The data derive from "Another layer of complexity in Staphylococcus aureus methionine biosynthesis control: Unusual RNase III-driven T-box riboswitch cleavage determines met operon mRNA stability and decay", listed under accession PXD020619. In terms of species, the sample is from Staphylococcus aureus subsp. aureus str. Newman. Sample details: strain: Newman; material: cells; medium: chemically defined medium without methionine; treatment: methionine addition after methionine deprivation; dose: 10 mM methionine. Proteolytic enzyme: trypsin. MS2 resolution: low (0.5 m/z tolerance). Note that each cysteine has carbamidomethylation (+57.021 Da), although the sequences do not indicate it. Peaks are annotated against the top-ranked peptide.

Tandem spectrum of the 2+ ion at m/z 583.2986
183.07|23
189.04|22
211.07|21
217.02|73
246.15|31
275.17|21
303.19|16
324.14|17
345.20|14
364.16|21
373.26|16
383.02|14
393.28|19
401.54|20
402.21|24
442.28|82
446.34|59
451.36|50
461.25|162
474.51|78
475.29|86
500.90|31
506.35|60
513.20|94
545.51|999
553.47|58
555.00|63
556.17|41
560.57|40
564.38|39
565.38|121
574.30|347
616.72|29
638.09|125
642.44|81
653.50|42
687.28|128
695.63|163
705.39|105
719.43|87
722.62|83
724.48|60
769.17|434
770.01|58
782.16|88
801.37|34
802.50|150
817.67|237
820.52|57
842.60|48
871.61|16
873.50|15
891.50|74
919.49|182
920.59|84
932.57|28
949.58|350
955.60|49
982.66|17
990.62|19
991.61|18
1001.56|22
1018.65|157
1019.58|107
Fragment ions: 275.17 (y2 +QK), 461.25 (y3 +W), 802.50 (y6 +DLL), 949.58 (y7 +F), 475.29 (y7^2), 217.02 (b2 +SE), 364.16 (b3 +F), 705.39 (b6 +DLL), 891.50 (b7 +W), 1019.58 (b8 +Q), 932.57 (y7-NH3), 873.50 (b7-H2O), 1001.56 (b8-H2O), 189.04 (a2), 564.38 (a5), 687.28 (y5 or b6-H2O)
Proposed sequence: SEFDLLWQK
Estimated confidence: near certain
PTMs: none
Calculated mass: 1164.5815 Da
Error: +1.0 ppm
Explained intensity: 24%
Bond coverage: 5 of 8
From protein: Uncharacterized protein (NWMN_2386, A0A0H3KIS6)
Residues: 169-177
Neutral mass: 1164.583 Da